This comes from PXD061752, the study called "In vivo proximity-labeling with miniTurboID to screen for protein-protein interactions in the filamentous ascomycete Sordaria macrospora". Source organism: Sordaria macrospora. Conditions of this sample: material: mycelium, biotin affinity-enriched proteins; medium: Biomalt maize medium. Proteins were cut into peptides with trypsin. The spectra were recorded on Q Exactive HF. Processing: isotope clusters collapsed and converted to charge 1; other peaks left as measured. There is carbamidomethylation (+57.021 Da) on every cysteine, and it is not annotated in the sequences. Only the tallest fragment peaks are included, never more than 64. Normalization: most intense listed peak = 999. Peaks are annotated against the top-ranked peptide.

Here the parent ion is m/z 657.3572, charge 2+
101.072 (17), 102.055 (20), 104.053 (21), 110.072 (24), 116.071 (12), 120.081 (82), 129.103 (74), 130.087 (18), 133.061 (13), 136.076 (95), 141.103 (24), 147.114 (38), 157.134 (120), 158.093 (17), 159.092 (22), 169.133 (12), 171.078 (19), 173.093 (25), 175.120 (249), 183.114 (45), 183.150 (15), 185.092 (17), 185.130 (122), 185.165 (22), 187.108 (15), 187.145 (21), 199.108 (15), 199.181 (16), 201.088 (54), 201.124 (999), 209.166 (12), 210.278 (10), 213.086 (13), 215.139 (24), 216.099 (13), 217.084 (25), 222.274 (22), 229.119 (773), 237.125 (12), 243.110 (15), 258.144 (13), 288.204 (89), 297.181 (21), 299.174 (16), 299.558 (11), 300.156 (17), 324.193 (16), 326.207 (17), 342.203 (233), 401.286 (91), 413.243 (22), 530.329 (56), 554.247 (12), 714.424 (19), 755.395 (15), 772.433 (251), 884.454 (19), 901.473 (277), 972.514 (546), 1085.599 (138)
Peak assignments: y1 (175.120), y2 (288.204), y3 (401.286), y4 (530.329), y6 (772.433), y7 (901.473), y8 (972.514), y9 (1085.599), b2 (229.119), b3 (342.203), b4 (413.243), y1-NH3 (158.093), y7-NH3 (884.454), b3-H2O (324.193), a2 (201.124), int. LA-CO (157.134), int. AE-CO (173.093), int. LA (185.130), int. AE (201.088), int. NQ (243.110), imm. Q (101.072), imm. E (102.055)
Possible sequences: {"DLLAENQELLR": "firm"}
PTMs: none; Elemental formula: C56H96N16O20; Monoisotopic mass: 1312.6987 Da; Precursor mass error: +0.9 ppm; Explained intensity: 82%; Protein: Uncharacterized protein (SMACR_06903, A0A8S8ZXC5); Location: 245-255; Species: Sordaria macrospora; Residues the ladder does not order: D1-L2, N6-Q7